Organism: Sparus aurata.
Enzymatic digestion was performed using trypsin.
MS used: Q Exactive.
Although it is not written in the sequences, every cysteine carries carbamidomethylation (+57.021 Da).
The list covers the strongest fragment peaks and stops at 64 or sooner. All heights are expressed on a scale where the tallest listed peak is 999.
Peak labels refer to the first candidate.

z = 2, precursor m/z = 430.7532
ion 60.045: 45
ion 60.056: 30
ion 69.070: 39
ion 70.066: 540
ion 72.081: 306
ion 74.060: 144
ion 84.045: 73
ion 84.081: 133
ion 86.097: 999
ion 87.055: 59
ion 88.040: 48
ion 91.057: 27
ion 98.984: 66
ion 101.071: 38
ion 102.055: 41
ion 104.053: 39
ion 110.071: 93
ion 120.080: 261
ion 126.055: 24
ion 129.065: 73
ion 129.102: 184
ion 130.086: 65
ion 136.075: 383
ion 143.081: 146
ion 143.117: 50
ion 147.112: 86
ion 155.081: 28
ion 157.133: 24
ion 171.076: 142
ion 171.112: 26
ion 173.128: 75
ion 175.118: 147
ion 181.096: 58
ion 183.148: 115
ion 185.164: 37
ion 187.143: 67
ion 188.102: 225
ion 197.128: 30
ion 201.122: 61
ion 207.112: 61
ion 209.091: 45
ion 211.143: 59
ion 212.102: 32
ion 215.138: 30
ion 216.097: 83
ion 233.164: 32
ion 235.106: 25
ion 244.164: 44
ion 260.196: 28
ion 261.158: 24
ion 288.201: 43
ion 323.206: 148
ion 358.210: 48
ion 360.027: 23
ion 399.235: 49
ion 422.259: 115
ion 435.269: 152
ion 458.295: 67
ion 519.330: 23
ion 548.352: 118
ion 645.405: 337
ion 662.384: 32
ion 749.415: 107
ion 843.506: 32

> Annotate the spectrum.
{"imm(L/I)": 86.097, "imm(P)": 70.066, "y5": 645.405, "imm(F)": 120.080, "a2": 188.102, "y3": 435.269, "y5^2+": 323.206, "y1": 175.118, "imm(T)": 74.060, "y4": 548.352, "int PL-28": 183.148, "b2": 216.097, "int PL": 211.143, "a1": 87.055, "int PLF": 358.210, "y2": 288.201, "int LF-28": 233.164, "int LF": 261.158}

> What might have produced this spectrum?
NTPLFLR
Confidence in the match: almost certain